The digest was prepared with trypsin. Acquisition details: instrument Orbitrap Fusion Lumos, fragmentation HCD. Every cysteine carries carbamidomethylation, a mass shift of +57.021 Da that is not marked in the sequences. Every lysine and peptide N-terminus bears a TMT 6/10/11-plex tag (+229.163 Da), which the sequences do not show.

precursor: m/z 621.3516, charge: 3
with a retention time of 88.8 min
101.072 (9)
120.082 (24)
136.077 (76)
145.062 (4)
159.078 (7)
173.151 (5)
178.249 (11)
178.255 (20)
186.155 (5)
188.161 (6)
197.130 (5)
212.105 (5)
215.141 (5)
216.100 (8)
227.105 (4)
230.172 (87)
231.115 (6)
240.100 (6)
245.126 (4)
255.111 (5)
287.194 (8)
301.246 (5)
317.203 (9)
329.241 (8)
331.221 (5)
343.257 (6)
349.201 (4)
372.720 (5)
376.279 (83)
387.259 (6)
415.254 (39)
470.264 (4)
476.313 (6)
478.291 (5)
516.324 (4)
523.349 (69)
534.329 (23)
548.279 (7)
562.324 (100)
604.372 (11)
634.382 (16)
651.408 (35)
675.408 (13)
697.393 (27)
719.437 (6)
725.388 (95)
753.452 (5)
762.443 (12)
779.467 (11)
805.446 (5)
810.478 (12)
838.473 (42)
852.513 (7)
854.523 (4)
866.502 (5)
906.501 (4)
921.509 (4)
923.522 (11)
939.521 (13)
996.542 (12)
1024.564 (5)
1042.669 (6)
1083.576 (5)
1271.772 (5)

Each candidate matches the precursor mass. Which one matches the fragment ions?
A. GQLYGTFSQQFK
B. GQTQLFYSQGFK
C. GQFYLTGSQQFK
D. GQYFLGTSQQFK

Choose C, GQFYLTGSQQFK.

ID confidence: 99%
Marked peaks:
101.072  imm Q
120.082  imm F
136.077  imm Y
145.062  internal GS
159.078  internal TG
197.130  internal LT-H2O
215.141  internal LT
216.100  internal SQ
230.172  whole tag
287.194  b1
376.279  y1
387.259  a2
415.254  b2
523.349  y2
534.329  a3
562.324  b3
634.382  y3-NH3
651.408  y3
697.393  a4
725.388  b4
762.443  y4-NH3
779.467  y4
810.478  a5
838.473  b5
866.502  y5
906.501  y6-NH3
921.509  b6-H2O
923.522  y6
939.521  b6
996.542  b7
1024.564  y7
1083.576  b8